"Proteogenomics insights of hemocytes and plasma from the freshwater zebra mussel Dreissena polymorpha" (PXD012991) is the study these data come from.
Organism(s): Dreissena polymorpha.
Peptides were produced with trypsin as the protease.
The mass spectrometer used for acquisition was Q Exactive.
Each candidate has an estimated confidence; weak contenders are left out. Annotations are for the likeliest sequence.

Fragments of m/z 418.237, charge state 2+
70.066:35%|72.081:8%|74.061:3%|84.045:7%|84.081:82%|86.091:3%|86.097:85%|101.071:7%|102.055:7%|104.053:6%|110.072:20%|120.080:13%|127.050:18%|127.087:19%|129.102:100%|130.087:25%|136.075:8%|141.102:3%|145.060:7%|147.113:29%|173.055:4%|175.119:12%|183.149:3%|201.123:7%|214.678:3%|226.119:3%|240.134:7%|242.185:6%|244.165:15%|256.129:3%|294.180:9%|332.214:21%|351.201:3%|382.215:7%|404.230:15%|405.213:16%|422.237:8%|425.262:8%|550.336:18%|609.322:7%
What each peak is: imm Q-NH3 84.045; imm K-NH3 84.081; imm L/I 86.097; imm Q 101.071; imm F 120.080; y1-H2O 129.102; y1-NH3 130.087; a2 145.060; y1 147.113; b2 173.055; y2 294.180; y5^2 332.214; y3-H2O 404.230; y3-NH3 405.213; y3 422.237; y4 550.336
Possible identities:
#1 GDLKQFK [99%]
Modifications: none
Molecular formula: C38H62N10O11
Calculated monoisotopic mass: 834.4600 Da
Explained intensity: 68%
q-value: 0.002
Source protein: 60S ribosomal protein L18a (DPMN_117837, A0A9D4GGG1)
Location: 5-11
Taxon: Dreissena polymorpha
Precursor neutral mass: 834.459 Da